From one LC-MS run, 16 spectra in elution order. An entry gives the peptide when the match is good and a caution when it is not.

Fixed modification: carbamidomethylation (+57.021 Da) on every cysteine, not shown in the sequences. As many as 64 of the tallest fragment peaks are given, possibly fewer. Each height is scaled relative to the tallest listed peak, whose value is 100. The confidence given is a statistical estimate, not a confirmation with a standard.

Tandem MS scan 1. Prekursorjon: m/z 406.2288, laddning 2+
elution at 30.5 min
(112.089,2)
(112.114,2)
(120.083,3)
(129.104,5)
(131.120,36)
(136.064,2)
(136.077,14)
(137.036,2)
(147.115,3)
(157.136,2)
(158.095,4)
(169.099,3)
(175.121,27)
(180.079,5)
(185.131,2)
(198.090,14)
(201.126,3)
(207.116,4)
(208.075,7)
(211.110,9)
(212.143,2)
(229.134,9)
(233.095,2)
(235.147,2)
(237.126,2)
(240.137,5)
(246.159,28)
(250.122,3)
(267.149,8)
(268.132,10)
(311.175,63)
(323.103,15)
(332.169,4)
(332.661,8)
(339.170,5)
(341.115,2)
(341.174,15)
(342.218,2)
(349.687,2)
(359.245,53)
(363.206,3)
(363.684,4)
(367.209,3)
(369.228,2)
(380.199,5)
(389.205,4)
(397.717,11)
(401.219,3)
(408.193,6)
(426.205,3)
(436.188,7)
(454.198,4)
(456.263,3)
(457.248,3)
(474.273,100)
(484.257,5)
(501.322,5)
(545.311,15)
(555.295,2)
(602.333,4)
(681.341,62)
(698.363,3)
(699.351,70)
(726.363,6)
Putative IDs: no reliable match

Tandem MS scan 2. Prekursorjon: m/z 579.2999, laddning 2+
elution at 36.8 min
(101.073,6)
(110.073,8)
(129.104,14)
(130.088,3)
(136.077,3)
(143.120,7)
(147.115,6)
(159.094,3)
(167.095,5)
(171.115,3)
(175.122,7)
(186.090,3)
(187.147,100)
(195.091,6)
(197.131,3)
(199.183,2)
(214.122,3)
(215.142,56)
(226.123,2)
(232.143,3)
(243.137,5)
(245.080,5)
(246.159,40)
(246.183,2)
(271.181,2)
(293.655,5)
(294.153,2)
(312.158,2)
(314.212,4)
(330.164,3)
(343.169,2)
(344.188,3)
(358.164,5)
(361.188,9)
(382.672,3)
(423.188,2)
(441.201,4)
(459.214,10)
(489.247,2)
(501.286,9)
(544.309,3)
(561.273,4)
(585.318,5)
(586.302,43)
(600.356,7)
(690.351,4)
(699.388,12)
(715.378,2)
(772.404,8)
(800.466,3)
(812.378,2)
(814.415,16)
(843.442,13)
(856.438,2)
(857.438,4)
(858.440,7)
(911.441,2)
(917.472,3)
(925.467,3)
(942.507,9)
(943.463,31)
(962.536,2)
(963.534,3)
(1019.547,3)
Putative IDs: {"TLEDLPQN(deam)AR": "99%"}
Molecular formula: C48H80N14O19 | Taxon: Carnobacterium maltaromaticum | Stretches of unproven order: T1-L2
Fragment matches:
mz,ion
175.122,y1 +R
246.159,y2 +A
361.188,y3 +N(deam)
489.247,y4 +Q
586.302,y5 +P
293.655,y5²⁺
699.388,y6 +L
814.415,y7 +D
943.463,y8 +E
215.142,b2 +TL
344.188,b3 +E
459.214,b4 +D
197.131,b2-H2O
441.201,b4-H2O
187.147,a2
226.123,internal PQ
243.137,internal LE
245.080,internal ED
358.164,internal LED
101.073,immonium Q

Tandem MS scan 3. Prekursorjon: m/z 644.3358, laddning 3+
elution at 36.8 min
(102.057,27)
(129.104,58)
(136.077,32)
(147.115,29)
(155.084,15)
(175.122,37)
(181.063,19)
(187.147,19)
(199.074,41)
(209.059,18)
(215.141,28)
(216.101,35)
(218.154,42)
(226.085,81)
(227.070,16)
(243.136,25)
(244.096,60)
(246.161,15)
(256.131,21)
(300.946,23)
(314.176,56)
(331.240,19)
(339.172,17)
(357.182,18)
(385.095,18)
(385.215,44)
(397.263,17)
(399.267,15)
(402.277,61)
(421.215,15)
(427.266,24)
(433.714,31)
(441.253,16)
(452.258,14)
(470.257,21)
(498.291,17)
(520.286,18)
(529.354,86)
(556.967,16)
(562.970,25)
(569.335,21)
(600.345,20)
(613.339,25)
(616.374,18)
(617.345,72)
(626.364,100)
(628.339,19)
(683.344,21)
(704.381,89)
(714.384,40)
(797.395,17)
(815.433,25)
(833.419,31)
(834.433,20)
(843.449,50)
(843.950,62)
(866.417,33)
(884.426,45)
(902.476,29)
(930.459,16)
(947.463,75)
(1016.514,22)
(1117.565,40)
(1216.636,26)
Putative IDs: {"ENPGTTIVTNSTTSEHLK selected as M+2": "99%"}
Molecular formula: C80H133N23O32 | Taxon: Carnobacterium maltaromaticum | Stretches of unproven order: E1-N2, P3-I7, S14-E15, H16-L17
Fragment matches:
mz,ion
147.115,y1 +K
397.263,y3 +HL
613.339,y5 +SE
714.384,y6 +T
815.433,y7 +T
902.476,y8 +S
1016.514,y9 +N
1117.565,y10 +T
1216.636,y11 +V
843.449,y16²⁺
244.096,b2 +EN
129.104,y1-H2O
226.085,b2-H2O
227.070,b2-NH3
102.057,a1
216.101,a2
256.131,internal PGT
357.182,internal PGTT
569.335,internal PGTTIV
843.950,y16²⁺ 13C

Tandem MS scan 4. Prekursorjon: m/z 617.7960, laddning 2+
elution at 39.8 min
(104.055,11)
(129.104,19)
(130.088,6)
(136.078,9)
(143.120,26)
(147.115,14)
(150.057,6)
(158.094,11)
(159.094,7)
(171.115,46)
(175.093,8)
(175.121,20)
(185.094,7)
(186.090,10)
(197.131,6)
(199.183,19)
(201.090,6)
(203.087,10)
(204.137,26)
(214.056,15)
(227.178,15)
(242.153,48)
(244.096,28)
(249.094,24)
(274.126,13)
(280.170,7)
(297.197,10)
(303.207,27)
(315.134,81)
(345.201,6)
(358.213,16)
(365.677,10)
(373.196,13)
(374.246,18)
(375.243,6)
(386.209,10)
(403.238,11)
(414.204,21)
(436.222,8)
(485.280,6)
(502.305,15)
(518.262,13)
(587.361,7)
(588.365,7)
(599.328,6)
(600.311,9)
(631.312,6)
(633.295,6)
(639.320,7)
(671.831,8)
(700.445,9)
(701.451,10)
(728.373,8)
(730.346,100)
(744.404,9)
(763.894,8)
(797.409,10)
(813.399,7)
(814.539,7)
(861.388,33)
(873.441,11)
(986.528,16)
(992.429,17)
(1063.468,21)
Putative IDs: {"VAAMMPDDVER selected as M+1": "99%"}
Molecular formula: C50H84N14O18S2 | Taxon: Carnobacterium maltaromaticum | Stretches of unproven order: V1-A2, V9-E10
Fragment matches:
mz,ion
175.121,y1 +R
403.238,y3 +VE
518.262,y4 +D
633.295,y5 +D
730.346,y6 +P
365.677,y6²⁺
861.388,y7 +M
992.429,y8 +M
1063.468,y9 +A
171.115,b2 +VA
242.153,b3 +A
373.196,b4 +M
158.094,y1-NH3
386.209,y3-NH3
143.120,a2
345.201,a4
274.126,internal AAM
104.055,immonium M

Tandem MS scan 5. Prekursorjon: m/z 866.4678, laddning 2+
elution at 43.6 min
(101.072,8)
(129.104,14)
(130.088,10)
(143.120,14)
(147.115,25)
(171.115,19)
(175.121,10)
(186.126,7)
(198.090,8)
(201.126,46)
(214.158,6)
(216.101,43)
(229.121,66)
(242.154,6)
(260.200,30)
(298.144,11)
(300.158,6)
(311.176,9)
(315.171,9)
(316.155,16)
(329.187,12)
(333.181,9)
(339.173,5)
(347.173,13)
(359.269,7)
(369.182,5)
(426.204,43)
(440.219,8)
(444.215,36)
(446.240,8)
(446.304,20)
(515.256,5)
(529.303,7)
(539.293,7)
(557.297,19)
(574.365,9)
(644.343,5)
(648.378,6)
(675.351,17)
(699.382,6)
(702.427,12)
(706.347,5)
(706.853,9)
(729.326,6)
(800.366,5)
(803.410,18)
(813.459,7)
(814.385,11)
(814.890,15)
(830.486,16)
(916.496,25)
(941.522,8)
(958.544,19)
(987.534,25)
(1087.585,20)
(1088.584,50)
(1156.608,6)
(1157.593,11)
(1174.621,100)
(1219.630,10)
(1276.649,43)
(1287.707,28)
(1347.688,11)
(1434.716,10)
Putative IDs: {"DLSQISEQQQQSVLK selected as M+1": "99%"}
Molecular formula: C72H123N21O28 | Taxon: Carnobacterium maltaromaticum | Stretches of unproven order: D1-L2
Fragment matches:
mz,ion
147.115,y1 +K
260.200,y2 +L
359.269,y3 +V
446.304,y4 +S
574.365,y5 +Q
702.427,y6 +Q
830.486,y7 +Q
958.544,y8 +Q
1087.585,y9 +E
1174.621,y10 +S
1287.707,y11 +I
229.121,b2 +DL
316.155,b3 +S
444.215,b4 +Q
557.297,b5 +I
129.104,y1-H2O
130.088,y1-NH3
813.459,y7-NH3
941.522,y8-NH3
1156.608,y10-H2O
1157.593,y10-NH3
699.382,y12-H2O²⁺
298.144,b3-H2O
426.204,b4-H2O
539.293,b5-H2O
201.126,a2
529.303,a5
198.090,internal SQ-H2O
214.158,internal QI-CO
216.101,internal SQ
242.154,internal QI
311.176,internal LSQ-H2O
315.171,internal QSV
329.187,internal LSQ
101.072,immonium Q
1088.584,y9 13C

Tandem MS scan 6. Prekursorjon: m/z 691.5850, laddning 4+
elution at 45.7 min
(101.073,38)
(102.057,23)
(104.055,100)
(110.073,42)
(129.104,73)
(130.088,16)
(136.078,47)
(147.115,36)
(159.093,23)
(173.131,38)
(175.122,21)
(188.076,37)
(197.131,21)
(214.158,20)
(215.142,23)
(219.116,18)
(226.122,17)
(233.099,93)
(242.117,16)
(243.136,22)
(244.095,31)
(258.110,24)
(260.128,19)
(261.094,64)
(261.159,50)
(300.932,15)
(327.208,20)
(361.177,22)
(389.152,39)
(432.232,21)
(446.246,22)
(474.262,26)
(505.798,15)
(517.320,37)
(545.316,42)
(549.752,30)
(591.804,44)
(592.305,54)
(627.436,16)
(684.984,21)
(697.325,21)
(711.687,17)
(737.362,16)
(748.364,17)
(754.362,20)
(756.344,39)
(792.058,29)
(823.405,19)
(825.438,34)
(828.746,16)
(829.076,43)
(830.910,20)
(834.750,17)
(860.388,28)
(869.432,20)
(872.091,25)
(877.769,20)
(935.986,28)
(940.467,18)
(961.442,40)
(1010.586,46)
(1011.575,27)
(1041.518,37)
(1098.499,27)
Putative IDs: {"MEQIESEKQWYVLHTYSGYENK selected as M+1": "90%"}
Molecular formula: C124H180N30O40S | Taxon: Carnobacterium maltaromaticum | Stretches of unproven order: E5-W10, Y11-L13, S17-E20
Fragment matches:
mz,ion
147.115,y1 +K
261.159,y2 +N
697.325,y6
860.388,y7 +Y
961.442,y8 +T
1098.499,y9 +H
549.752,y9²⁺
737.362,y12²⁺ +YVL
754.362,y18³⁺
792.058,y19³⁺ +I
834.750,y20³⁺ +Q
877.769,y21³⁺ +E
261.094,b2 +ME
389.152,b3 +Q
129.104,y1-H2O
130.088,y1-NH3
233.099,a2
101.073,immonium Q
102.057,immonium E
104.055,immonium M
110.073,immonium H
136.078,immonium Y
159.093,immonium W

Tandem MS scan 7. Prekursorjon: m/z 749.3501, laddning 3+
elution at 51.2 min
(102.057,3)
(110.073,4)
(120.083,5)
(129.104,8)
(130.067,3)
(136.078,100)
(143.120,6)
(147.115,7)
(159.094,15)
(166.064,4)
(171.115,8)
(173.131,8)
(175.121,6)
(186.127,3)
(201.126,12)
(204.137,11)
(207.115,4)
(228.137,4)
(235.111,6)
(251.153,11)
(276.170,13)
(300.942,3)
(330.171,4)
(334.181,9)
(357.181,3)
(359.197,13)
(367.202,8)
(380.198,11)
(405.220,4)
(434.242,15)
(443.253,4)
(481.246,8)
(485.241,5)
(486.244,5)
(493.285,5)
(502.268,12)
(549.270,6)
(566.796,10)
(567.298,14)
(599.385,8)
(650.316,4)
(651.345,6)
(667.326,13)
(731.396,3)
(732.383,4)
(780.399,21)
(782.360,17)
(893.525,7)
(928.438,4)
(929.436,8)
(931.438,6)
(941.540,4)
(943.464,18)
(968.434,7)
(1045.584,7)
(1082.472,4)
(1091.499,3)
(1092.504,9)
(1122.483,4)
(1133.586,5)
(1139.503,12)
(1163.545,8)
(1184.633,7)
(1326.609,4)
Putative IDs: {"IHEISAEYYGNWDWNYGK selected as M+1": "99%"}
Molecular formula: C105H137N25O31 | Taxon: Carnobacterium maltaromaticum | Stretches of unproven order: I1-H2, S5-E7
Fragment matches:
mz,ion
147.115,y1 +K
204.137,y2 +G
367.202,y3 +Y
481.246,y4 +N
667.326,y5 +W
782.360,y6 +D
968.434,y7 +W
1139.503,y9 +GN
251.153,b2 +IH
380.198,b3 +E
493.285,b4 +I
780.399,b7 +SAE
943.464,b8 +Y
1163.545,b10 +YG
129.104,y1-H2O
186.127,y2-H2O
1122.483,y9-NH3
173.131,internal IS-CO
201.126,internal IS
330.171,internal EIS
102.057,immonium E
110.073,immonium H
136.078,immonium Y
159.094,immonium W

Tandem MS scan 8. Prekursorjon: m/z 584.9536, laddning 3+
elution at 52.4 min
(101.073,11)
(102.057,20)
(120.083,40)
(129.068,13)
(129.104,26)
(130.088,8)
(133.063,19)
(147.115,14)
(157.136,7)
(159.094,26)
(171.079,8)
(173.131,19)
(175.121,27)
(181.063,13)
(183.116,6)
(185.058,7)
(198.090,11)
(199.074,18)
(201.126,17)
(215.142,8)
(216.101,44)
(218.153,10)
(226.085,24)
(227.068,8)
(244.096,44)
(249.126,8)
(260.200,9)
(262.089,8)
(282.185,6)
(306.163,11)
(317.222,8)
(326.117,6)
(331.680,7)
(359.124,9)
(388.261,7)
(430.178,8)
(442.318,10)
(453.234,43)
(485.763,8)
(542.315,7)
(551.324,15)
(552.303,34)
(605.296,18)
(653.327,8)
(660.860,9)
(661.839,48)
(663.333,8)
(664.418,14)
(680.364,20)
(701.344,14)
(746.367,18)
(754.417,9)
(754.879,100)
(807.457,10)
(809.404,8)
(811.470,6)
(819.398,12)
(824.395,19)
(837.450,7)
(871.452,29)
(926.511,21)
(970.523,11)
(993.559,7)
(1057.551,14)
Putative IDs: {"NEWLRDEEQVFMR selected as M+1": "99%"}
Molecular formula: C76H114N22O24S | Taxon: Carnobacterium maltaromaticum | Stretches of unproven order: R5-E7
Fragment matches:
mz,ion
175.121,y1 +R
306.163,y2 +M
453.234,y3 +F
552.303,y4 +V
680.364,y5 +Q
809.404,y6 +E
605.296,y9²⁺ +RDE
661.839,y10²⁺ +L
754.879,y11²⁺ +W
819.398,y12²⁺ +E
244.096,b2 +NE
430.178,b3 +W
663.333,y5-NH3
653.327,y10-NH3²⁺
746.367,y11-NH3²⁺
226.085,b2-H2O
227.068,b2-NH3
216.101,a2
101.073,immonium Q
102.057,immonium E
120.083,immonium F
159.094,immonium W

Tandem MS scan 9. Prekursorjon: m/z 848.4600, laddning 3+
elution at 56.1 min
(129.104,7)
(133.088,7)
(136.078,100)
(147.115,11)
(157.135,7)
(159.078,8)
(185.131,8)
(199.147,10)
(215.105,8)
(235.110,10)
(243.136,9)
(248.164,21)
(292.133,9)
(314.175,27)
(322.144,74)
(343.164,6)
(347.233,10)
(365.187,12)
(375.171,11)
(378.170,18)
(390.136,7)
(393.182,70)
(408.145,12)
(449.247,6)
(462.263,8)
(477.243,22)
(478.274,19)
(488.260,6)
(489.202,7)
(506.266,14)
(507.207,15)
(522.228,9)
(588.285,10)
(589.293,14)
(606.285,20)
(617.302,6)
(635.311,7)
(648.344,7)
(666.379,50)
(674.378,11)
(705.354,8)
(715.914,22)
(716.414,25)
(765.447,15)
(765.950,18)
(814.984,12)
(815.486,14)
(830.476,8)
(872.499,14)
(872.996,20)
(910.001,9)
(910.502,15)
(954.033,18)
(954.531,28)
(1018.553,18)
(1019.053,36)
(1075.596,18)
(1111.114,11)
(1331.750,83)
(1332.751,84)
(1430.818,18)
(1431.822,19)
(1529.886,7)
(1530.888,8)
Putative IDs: {"TGYAIEYDVVVPYQLRPSLETK selected as M+2": "99%"}
Molecular formula: C117H181N27O36 | Taxon: Carnobacterium maltaromaticum | Stretches of unproven order: T1-G2, P12-L15, P17-E20
Fragment matches:
mz,ion
147.115,y1 +K
248.164,y2 +T
674.378,y6
830.476,y7 +R
1331.750,y11
666.379,y11²⁺
1430.818,y12 +V
715.914,y12²⁺
1529.886,y13 +V
765.447,y13²⁺
814.984,y14²⁺ +V
872.499,y15²⁺ +D
954.033,y16²⁺ +Y
1018.553,y17²⁺ +E
159.078,b2 +TG
322.144,b3 +Y
393.182,b4 +A
506.266,b5 +I
635.311,b6 +E
129.104,y1-H2O
375.171,b4-H2O
488.260,b5-H2O
617.302,b6-H2O
365.187,a4
478.274,a5
157.135,internal AI-CO
185.131,internal AI
199.147,internal VV
215.105,internal DV
235.110,internal YA
243.136,internal IE
292.133,internal YQ
314.175,internal AIE
378.170,internal YDV
390.136,internal EYD-H2O
408.145,internal EYD
477.243,internal YAIE
136.078,immonium Y
716.414,y12²⁺ 13C
765.950,y13²⁺ 13C
815.486,y14²⁺ 13C
872.996,y15²⁺ 13C
954.531,y16²⁺ 13C
1019.053,y17²⁺ 13C
1332.751,y11 13C
1431.822,y12 13C
1530.888,y13 13C

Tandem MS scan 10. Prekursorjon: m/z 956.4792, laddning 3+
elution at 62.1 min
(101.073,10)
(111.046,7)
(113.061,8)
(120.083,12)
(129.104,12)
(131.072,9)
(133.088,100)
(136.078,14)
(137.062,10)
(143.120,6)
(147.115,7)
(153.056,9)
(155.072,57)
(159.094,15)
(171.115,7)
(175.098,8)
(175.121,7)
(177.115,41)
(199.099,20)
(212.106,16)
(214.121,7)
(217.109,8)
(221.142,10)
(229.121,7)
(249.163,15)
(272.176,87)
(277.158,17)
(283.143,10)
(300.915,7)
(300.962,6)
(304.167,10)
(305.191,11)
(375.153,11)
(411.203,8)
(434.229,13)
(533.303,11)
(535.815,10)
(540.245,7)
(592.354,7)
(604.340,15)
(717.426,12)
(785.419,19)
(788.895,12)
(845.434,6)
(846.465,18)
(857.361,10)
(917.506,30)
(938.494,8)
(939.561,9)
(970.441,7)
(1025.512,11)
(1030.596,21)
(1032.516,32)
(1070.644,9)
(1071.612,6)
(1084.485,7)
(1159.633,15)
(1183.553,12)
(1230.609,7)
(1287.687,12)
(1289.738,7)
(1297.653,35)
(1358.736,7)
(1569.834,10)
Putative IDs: {"YLFSDCAINVN(deam)PNAQELAEIAVESAK": "45%", "YLFSDCAINVNPNAQELAEIAVESAK selected as M+1": "40%"}
The 1 Da shift has two readings: isotope or deamidation.
Fragment matches under the best match:
mz,ion
147.115,y1 +K
305.191,y3 +SA
434.229,y4 +E
533.303,y5 +V
604.340,y6 +A
717.426,y7 +I
846.465,y8 +E
917.506,y9 +A
1030.596,y10 +L
1159.633,y11 +E
1287.687,y12 +Q
1358.736,y13 +A
1569.834,y15 +PN
785.419,y15²⁺
277.158,b2 +YL
857.361,b7
970.441,b8 +I
1084.485,b9 +N
1183.553,b10 +V
129.104,y1-H2O
249.163,a2
283.143,internal PNA
411.203,internal PNAQ
540.245,internal PNAQE
101.073,immonium Q
120.083,immonium F
136.078,immonium Y

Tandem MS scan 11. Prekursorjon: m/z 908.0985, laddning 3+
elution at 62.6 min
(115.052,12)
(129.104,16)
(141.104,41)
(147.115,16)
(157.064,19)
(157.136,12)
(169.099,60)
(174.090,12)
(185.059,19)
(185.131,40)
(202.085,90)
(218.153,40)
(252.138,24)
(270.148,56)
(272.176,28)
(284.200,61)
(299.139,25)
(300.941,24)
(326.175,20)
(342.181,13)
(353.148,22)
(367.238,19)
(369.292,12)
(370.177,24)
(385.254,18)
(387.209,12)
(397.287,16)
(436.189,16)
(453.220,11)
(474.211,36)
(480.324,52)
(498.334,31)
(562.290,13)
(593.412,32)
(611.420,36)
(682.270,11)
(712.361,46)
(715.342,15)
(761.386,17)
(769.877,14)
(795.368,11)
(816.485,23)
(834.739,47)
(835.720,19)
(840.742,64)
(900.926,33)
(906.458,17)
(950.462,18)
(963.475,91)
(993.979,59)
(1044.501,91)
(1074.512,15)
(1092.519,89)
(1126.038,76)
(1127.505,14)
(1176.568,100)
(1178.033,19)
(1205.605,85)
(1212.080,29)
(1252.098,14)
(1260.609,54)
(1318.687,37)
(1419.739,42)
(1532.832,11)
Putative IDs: {"SNPATYTSVFDDMRDLFAQTNEAK selected as M+1": "99%"}
Molecular formula: C117H177N31O42S | Taxon: Carnobacterium maltaromaticum | Stretches of unproven order: S1-N2, F10-D11, M13-F17, A18-Q19, T20-E22
Fragment matches:
mz,ion
147.115,y1 +K
218.153,y2 +A
562.290,y5 +TNE
761.386,y7 +AQ
712.361,y12²⁺
769.877,y13²⁺ +D
900.926,y15²⁺ +FD
950.462,y16²⁺ +V
993.979,y17²⁺ +S
1044.501,y18²⁺ +T
1126.038,y19²⁺ +Y
1176.568,y20²⁺ +T
1212.080,y21²⁺ +A
1260.609,y22²⁺ +P
840.742,y22³⁺
202.085,b2 +SN
299.139,b3 +P
370.177,b4 +A
129.104,y1-H2O
1252.098,y22-NH3²⁺
185.059,b2-NH3
353.148,b4-NH3
453.220,b5-H2O
174.090,a2
342.181,a4
252.138,internal PAT-H2O
270.148,internal PAT

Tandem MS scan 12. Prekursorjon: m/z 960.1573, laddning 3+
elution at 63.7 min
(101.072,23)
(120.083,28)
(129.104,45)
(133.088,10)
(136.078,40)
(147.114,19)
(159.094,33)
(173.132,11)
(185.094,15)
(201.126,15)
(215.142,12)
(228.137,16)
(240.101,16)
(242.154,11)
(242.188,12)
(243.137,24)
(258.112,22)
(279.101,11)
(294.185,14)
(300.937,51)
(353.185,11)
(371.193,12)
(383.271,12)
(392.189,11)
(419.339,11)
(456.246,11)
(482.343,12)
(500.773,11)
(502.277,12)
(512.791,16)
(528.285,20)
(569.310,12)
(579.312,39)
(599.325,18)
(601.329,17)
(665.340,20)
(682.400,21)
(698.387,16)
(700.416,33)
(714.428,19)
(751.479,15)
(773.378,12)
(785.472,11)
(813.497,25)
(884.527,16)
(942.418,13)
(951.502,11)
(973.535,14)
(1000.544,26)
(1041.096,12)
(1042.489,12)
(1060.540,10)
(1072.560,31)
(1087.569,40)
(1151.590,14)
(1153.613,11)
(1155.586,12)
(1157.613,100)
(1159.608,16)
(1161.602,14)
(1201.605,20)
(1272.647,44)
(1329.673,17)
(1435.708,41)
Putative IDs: {"LKEETGDSVIEQLYDPSFQVASFFK selected as M+1": "99%"}
Molecular formula: C132H197N29O43 | Taxon: Carnobacterium maltaromaticum | Stretches of unproven order: L1-K2, E3-T5, G6-D7, S8-I10, F18-Q19, S22-F23
Fragment matches:
mz,ion
147.114,y1 +K
294.185,y2 +F
528.285,y4 +SF
599.325,y5 +A
698.387,y6 +V
973.535,y8 +FQ
1060.540,y9 +S
1157.613,y10 +P
579.312,y10²⁺
1272.647,y11 +D
1435.708,y12 +Y
242.188,b2 +LK
601.329,b5 +EET
773.378,b7 +GD
1072.560,b10 +SVI
1201.605,b11 +E
1329.673,b12 +Q
665.340,b12²⁺
129.104,y1-H2O
1000.544,y17-H2O²⁺
392.189,internal LYD
101.072,immonium Q
120.083,immonium F
136.078,immonium Y

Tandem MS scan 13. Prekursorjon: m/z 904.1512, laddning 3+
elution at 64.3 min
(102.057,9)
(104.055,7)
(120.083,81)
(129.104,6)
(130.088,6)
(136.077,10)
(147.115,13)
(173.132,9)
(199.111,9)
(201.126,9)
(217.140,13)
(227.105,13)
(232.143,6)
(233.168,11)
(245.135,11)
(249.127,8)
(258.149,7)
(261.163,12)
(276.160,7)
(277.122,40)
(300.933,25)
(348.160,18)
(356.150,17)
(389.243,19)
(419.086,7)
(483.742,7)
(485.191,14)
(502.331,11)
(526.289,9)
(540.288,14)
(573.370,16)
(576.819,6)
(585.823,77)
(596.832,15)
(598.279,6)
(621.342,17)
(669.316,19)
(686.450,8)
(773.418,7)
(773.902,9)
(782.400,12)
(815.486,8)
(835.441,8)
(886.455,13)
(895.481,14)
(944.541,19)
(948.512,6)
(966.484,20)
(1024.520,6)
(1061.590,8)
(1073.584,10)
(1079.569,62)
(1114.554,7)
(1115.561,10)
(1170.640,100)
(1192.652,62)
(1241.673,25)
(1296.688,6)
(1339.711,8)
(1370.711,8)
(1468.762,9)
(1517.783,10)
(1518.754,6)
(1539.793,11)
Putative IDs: {"MLLQVHDELIFEAPEEEIAILEK selected as M+1": "99%"}
Molecular formula: C123H197N27O39S | Taxon: Carnobacterium maltaromaticum | Stretches of unproven order: M1-L2, L3-E8
Fragment matches:
mz,ion
147.115,y1 +K
276.160,y2 +E
389.243,y3 +L
502.331,y4 +I
573.370,y5 +A
686.450,y6 +I
815.486,y7 +E
944.541,y8 +E
1073.584,y9 +E
1170.640,y10 +P
585.823,y10²⁺
1241.673,y11 +A
621.342,y11²⁺
1370.711,y12 +E
1517.783,y13 +F
245.135,b2 +ML
966.484,b8
483.742,b8²⁺
1079.569,b9 +L
540.288,b9²⁺
1192.652,b10 +I
596.832,b10²⁺
1339.711,b11 +F
1468.762,b12 +E
1539.793,b13 +A
129.104,y1-H2O
130.088,y1-NH3
258.149,y2-H2O
576.819,y10-H2O²⁺
217.140,a2
199.111,internal PE-CO
227.105,internal PE
233.168,internal IF-CO
249.127,internal FE-CO
261.163,internal IF
277.122,internal FE
348.160,internal FEA
356.150,internal PEE
485.191,internal PEEE
598.279,internal PEEEI
669.316,internal PEEEIA
102.057,immonium E
104.055,immonium M
120.083,immonium F

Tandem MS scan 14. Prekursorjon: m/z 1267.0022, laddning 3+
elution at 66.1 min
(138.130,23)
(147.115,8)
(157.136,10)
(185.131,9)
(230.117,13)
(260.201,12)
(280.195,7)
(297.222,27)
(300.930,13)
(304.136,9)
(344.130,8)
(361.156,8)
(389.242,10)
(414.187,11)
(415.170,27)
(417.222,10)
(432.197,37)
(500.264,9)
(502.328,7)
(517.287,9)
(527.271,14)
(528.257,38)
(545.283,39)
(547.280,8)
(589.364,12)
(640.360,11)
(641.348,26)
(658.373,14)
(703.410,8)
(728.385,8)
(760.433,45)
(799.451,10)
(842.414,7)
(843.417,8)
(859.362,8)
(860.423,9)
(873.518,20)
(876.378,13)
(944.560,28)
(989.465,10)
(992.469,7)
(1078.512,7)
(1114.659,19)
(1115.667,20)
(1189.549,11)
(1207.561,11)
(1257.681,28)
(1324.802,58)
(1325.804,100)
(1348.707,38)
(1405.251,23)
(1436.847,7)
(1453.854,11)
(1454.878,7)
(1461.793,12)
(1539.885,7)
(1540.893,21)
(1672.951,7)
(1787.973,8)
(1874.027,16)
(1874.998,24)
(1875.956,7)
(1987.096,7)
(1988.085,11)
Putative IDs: {"AIFDDENAILPLSVYLDGAYGEKDIYIGSPAVVNR selected as M+1": "60%", "other": "40%"}
Fragment matches:
mz,ion
799.451,y8
1348.707,y25²⁺
1405.251,y26²⁺ +L
1461.793,y27²⁺ +I
185.131,b2 +AI
876.378,b8
989.465,b9 +I
157.136,a2

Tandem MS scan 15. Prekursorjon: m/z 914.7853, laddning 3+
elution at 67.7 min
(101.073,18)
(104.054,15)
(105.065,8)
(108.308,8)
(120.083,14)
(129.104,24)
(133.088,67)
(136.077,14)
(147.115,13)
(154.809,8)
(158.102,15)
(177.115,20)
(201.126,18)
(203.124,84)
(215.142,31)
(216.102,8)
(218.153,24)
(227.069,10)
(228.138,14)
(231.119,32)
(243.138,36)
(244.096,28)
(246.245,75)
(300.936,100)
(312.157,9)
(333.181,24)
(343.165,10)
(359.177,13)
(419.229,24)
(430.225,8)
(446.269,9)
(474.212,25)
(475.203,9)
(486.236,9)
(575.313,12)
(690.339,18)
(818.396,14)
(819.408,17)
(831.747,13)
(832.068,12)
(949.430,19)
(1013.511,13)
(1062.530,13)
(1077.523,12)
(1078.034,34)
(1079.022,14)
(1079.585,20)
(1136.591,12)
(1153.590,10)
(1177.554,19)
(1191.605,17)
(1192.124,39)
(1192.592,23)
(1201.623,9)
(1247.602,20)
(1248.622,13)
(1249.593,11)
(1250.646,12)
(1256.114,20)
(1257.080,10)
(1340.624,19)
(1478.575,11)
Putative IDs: {"MVQDIETN(deam)IDKLYDLMQDEIDAK selected as M+1": "65%", "MVQDIETNIDKLYDLMQDEIDAK selected as M+2": "25%"}
The 1 Da shift has two readings: isotope or deamidation.
Taxon: Carnobacterium maltaromaticum
Fragment matches under the best match:
mz,ion
147.115,y1 +K
218.153,y2 +A
333.181,y3 +D
446.269,y4 +I
575.313,y5 +E
690.339,y6 +D
818.396,y7 +Q
949.430,y8 +M
1062.530,y9 +L
1177.554,y10 +D
1340.624,y11 +Y
1013.511,y17²⁺
1078.034,y18²⁺ +E
1256.114,y21²⁺ +QDI
231.119,b2 +MV
359.177,b3 +Q
474.212,b4 +D
129.104,y1-H2O
201.126,y2-NH3
1247.602,y21-NH3²⁺
203.124,a2
343.165,internal VQD
101.073,immonium Q
104.054,immonium M
136.077,immonium Y

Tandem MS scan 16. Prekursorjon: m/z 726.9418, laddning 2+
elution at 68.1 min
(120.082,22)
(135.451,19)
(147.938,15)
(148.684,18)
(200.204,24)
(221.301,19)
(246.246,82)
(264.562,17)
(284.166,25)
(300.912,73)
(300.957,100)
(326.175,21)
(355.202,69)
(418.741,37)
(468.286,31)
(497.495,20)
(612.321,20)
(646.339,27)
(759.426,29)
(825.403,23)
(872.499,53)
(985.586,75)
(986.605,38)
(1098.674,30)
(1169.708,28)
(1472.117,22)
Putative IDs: {"SPVAIIILD(-h2o)GFGLR": "35%", "other": "65%"}
Fragment matches:
mz,ion
646.339,y6
759.426,y7 +L
872.499,y8 +I
985.586,y9 +I
1098.674,y10 +I
1169.708,y11 +A
284.166,b3 +SPV
355.202,b4 +A
468.286,b5 +I
120.082,immonium F

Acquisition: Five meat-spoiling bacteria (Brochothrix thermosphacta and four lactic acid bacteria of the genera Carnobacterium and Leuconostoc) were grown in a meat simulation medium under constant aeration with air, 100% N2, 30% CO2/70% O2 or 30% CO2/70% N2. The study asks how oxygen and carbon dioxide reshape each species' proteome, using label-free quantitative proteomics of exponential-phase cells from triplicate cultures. Conditions of this sample: material: bacterial cells; medium: meat simulation medium; time: exponential growth phase. Cleavage enzyme: trypsin. Acquisition: HCD on Q Exactive HF-X.